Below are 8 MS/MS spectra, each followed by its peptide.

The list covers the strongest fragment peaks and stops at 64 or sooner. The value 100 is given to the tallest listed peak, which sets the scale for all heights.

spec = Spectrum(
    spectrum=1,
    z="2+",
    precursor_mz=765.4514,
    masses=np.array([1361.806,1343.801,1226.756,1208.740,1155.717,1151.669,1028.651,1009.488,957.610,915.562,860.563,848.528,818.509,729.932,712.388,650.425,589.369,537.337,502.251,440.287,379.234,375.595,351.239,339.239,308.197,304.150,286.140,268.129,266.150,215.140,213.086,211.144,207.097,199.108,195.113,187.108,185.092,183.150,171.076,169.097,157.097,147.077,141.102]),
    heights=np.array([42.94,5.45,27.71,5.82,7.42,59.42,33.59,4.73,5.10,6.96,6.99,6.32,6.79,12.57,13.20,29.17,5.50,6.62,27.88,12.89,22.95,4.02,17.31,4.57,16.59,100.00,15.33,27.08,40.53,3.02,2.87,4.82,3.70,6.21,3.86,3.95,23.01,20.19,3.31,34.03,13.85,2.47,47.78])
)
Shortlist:
1. APPLPIKTPIPTPST (99%)
Theoretical neutral mass: 1528.8865 Da
Labelled peaks: 304.150: y_3 | 1151.669: y_11 | 141.102: a_2 | 1361.806: y_13 | 266.150: b_3 | 169.097: b_2 | 1028.651: b_10 | 650.425: int PLPIKT | 502.251: y_5 | 1226.756: b_12 | 185.092: int PS | 379.234: b_4 | 183.150: int PL-CO | 351.239: a_4 | 308.197: int PPL | 286.140: y_3-H2O | 157.097: int PS-CO | 712.388: y_7 | 440.287: int PIKT | 729.932: y_14++ | 915.562: b_9 | 818.509: b_8 | 537.337: int PIKTP | 199.108: int TP | 1208.740: b_12-H2O | 589.369: b_6 | 1343.801: y_13-H2O | 211.144: int PL | 339.239: int PIK | 195.113: int PP | 207.097: y_2

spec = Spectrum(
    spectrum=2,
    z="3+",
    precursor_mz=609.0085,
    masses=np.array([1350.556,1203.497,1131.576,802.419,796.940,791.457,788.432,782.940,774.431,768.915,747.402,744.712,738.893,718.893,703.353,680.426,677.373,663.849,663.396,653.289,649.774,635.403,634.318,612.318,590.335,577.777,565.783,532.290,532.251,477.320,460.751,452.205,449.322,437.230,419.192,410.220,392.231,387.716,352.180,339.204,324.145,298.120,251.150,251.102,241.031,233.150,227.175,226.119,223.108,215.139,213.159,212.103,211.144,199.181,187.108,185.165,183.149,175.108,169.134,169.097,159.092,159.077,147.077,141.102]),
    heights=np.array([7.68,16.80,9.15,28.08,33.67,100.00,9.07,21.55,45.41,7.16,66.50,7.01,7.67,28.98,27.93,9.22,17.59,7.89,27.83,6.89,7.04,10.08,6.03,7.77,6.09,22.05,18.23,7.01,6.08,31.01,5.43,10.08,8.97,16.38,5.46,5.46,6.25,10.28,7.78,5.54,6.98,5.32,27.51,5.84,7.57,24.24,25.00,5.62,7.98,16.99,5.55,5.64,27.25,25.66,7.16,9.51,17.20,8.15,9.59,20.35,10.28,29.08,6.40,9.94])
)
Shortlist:
1. LLLHWQPPLSHNGVLT (90%)
Theoretical neutral mass: 1824.0046 Da
Labelled peaks: 791.457: b_6 | 747.402: b_13++ | 774.431: b_6-NH3 | 796.940: b_14++ | 477.320: b_4 | 718.893: b_12++ | 663.396: b_5 | 251.150: int LH | 211.144: int PL | 199.181: a_2 | 227.175: b_2 | 233.150: y_2 | 183.149: int PL-CO | 215.139: y_2-H2O | 437.230: int LHW | 159.092: immonium W | 387.716: b_6-NH3++ | 635.403: a_5 | 452.205: int HWQ | 185.165: int VL-CO | 788.432: b_14-NH3++ | 449.322: a_4 | 738.893: b_13-NH3++ | 532.290: int PPLSH | 324.145: int HW | 226.119: int QP | 213.159: int VL

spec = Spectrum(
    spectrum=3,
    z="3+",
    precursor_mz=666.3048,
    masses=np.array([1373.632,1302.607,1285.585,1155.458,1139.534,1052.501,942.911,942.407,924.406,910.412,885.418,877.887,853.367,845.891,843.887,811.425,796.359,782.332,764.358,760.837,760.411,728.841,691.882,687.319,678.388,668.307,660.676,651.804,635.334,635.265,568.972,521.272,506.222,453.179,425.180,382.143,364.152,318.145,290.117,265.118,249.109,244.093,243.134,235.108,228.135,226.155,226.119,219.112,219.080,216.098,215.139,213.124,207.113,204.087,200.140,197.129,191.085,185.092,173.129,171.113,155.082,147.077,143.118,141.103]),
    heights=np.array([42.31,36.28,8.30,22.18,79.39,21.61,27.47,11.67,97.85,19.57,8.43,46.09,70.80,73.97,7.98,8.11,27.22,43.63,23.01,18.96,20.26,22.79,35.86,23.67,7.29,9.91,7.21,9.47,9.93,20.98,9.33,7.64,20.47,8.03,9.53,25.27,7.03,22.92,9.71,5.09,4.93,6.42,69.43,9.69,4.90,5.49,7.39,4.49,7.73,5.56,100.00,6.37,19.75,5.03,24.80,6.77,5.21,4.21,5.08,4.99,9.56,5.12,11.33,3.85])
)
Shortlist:
1. IEYAM(ox)AYSKAAFERESD (99%)
Theoretical neutral mass: 1995.8884 Da
Labelled peaks: 215.139: a_2 | 924.406: y_8 | 1139.534: y_10 | 845.891: y_15-CH4SO++ | 853.367: y_7 | 243.134: b_2 | 877.887: y_15++ | 782.332: y_6 | 1373.632: y_12 | 1302.607: y_11 | 796.359: y_14++ | 382.143: int YAM(ox) | 200.140: int KA | 687.319: y_12++ | 764.358: y_14-CH4SO++ | 728.841: y_13-CH4SO++ | 1052.501: y_9 | 635.265: y_5 | 506.222: y_4 | 207.113: int YA-CO | 910.412: y_16-CH4SO++ | 760.837: y_13++ | 942.407: y_16++ | 290.117: int AM(ox)A | 235.108: int YA | 651.804: y_11++ | 1285.585: y_11-NH3 | 453.179: int YAM(ox)A | 219.080: int AM(ox) | 364.152: int EYA | 191.085: int AM(ox)-CO | 219.112: int AF

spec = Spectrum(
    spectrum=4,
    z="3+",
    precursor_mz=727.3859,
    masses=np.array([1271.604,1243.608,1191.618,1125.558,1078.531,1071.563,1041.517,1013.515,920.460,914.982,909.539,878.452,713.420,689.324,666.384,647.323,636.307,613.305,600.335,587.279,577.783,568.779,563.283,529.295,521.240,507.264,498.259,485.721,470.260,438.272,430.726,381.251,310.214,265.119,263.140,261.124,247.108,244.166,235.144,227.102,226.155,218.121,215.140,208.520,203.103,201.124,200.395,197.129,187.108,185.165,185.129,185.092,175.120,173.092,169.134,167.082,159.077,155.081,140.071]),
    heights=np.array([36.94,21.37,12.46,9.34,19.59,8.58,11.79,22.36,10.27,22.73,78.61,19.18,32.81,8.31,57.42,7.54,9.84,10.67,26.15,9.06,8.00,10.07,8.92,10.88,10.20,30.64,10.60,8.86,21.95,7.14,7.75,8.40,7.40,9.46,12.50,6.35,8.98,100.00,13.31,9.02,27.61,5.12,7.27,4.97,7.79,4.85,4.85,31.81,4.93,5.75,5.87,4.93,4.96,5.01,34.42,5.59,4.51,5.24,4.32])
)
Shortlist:
1. EKRFGPYYTEPVIAGLDPK (90%)
Theoretical neutral mass: 2179.1314 Da
Labelled peaks: 244.166: y_2 | 909.539: y_9 | 1271.604: b_10 | 713.420: y_7 | 226.155: y_2-H2O | 600.335: y_6 | 1013.515: a_8 | 1243.608: a_10 | 878.452: b_7 | 1041.517: b_8 | 529.295: y_5 | 636.307: b_10++ | 381.251: int PVIA | 430.726: b_7-H2O++ | 310.214: int PVI | 438.272: int PVIAG

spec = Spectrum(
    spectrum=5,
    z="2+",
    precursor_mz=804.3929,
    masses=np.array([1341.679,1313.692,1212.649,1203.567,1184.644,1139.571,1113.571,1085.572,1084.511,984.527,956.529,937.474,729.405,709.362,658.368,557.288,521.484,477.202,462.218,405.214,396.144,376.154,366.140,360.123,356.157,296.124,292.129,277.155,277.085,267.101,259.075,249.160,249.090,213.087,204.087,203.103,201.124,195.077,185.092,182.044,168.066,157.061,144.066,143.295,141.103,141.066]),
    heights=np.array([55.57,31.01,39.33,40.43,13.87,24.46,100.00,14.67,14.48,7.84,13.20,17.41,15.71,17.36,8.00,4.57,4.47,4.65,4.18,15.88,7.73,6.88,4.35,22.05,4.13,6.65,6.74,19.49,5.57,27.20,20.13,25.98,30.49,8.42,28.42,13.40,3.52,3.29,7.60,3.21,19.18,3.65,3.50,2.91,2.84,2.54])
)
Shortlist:
1. IYQPRAPSAEVEM(ox)T (99%)
Theoretical neutral mass: 1606.7661 Da
Labelled peaks: 1113.571: b_10 | 1341.679: b_12 | 1203.567: y_11 | 1212.649: b_11 | 1313.692: a_12 | 249.090: y_2-H2O | 267.101: y_2 | 249.160: a_2 | 1139.571: y_11-CH4SO | 259.075: int EM(ox)-H2O | 277.155: b_2 | 405.214: b_3 | 729.405: b_6 | 1085.572: a_10 | 1184.644: a_11 | 203.103: y_2-CH4SO | 956.529: a_9 | 658.368: b_5 | 984.527: b_9 | 396.144: y_3 | 185.092: int PS | 376.154: int VEM(ox) | 292.129: int YQ | 277.085: int EM(ox) | 477.202: y_4-H2O | 557.288: b_10++

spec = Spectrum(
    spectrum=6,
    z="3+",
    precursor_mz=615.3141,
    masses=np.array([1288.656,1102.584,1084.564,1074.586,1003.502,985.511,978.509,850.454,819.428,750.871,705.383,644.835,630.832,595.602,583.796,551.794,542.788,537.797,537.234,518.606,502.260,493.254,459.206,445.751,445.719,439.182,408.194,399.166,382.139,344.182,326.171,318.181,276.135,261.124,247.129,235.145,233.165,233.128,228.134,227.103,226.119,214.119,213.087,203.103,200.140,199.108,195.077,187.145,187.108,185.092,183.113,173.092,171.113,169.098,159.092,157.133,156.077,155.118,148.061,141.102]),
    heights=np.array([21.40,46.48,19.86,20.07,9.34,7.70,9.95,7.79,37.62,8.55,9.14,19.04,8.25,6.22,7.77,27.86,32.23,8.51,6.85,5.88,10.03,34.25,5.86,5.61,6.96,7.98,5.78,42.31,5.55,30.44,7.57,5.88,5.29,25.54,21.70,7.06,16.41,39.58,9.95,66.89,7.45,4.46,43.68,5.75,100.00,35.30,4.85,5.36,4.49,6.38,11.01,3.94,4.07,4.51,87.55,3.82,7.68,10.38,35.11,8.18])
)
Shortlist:
1. IFGIHHNPSVWPDPEV (90%)
Theoretical neutral mass: 1842.9053 Da
Labelled peaks: 159.092: immonium W | 227.103: int PE | 1102.584: b_10 | 213.087: int PD | 399.166: int WPD | 819.428: b_7 | 199.108: int PE-CO | 493.254: b_9-H2O++ | 542.788: b_10-H2O++ | 344.182: y_3 | 551.794: b_10++ | 247.129: y_2 | 1288.656: b_11 | 1074.586: a_10 | 1084.564: b_10-H2O | 644.835: b_11++ | 233.165: a_2 | 502.260: b_9++ | 1003.502: b_9 | 705.383: b_6 | 750.871: b_13++ | 439.182: int PDPE | 985.511: b_9-H2O | 326.171: y_3-H2O | 185.092: int PS | 318.181: b_3 | 459.206: y_4 | 169.098: int SV-H2O | 187.108: int SV | 171.113: int GI

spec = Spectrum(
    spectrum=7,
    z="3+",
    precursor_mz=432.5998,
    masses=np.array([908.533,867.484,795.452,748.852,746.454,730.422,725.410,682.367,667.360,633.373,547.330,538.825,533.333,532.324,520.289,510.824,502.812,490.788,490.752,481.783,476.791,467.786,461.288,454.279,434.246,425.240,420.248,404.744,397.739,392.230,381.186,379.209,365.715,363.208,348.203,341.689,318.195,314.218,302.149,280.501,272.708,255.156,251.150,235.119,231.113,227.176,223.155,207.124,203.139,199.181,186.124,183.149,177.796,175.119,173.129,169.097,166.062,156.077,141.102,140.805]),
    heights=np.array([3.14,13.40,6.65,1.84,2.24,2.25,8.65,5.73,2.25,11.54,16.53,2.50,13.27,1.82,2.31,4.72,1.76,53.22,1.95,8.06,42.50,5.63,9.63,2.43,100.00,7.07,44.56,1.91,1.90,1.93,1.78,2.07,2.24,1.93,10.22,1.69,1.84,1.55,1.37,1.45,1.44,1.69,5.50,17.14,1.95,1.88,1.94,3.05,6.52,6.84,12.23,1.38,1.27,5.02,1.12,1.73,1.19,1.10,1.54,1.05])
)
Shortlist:
1. GKKFTAPHILIA (98%)
Theoretical neutral mass: 1294.7761 Da
Labelled peaks: 434.246: b_8++ | 490.788: b_9++ | 235.119: int PH | 547.330: b_10++ | 867.484: b_8 | 186.124: b_2 | 633.373: b_6 | 348.203: int PHI | 461.288: b_4 | 481.783: b_9-H2O++ | 425.240: b_8-H2O++ | 199.181: int IL-CO | 203.139: y_2 | 251.150: int HI | 207.124: int PH-CO | 730.422: b_7 | 365.715: b_7++ | 223.155: int HI-CO | 227.176: int IL | 169.097: b_2-NH3 | 314.218: b_3

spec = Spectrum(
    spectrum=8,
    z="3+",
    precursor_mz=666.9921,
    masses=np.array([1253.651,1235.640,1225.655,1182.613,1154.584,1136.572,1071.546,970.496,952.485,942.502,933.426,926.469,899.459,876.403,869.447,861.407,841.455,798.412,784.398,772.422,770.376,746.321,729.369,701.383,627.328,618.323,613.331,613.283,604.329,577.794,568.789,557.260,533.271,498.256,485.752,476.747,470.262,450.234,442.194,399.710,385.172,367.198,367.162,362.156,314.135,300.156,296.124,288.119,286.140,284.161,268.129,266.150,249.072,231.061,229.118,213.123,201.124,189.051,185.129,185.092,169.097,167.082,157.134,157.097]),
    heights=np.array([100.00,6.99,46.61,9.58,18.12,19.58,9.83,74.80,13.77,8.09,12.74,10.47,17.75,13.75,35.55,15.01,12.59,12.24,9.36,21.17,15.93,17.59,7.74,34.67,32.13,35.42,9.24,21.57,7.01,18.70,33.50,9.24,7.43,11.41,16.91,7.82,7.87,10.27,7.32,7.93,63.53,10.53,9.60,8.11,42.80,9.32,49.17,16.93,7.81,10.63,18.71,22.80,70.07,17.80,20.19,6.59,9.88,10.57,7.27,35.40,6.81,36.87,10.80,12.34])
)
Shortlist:
1. APETRSQVTPSVPSEALDD (90%)
Theoretical neutral mass: 1997.9542 Da
Labelled peaks: 1253.651: b_12 | 970.496: b_9 | 249.072: y_2 | 385.172: int PSEA | 296.124: int PSE-H2O | 1225.655: a_12 | 314.135: int PSE | 167.082: int PS-H2O | 869.447: b_8 | 618.323: b_12-H2O++ | 185.092: int PS | 568.789: b_11-H2O++ | 627.328: b_12++ | 266.150: int PSV-H2O | 613.283: int PSEALD | 229.118: int LD | 1136.572: b_11-H2O | 268.129: int TPS-H2O | 577.794: b_11++ | 1154.584: b_11 | 231.061: y_2-H2O | 746.321: y_7 | 288.119: int SEA | 485.752: b_9++ | 770.376: b_7 | 952.485: b_9-H2O | 841.455: a_8 | 157.097: int PS-CO | 498.256: int PSEAL | 157.134: int AL-CO | 284.161: int PSV | 201.124: int VT | 300.156: int ALD | 362.156: y_3 | 942.502: a_9 | 476.747: b_9-H2O++ | 286.140: int TPS | 185.129: int AL | 1235.640: b_12-H2O | 169.097: b_2

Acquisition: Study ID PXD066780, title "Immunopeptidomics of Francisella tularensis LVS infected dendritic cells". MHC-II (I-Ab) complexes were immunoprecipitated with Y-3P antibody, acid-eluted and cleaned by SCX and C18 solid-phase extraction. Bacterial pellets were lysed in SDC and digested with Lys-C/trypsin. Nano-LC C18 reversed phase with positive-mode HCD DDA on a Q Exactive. The experiment did not involve protease digestion of the sample. Instrument for these spectra: Q Exactive.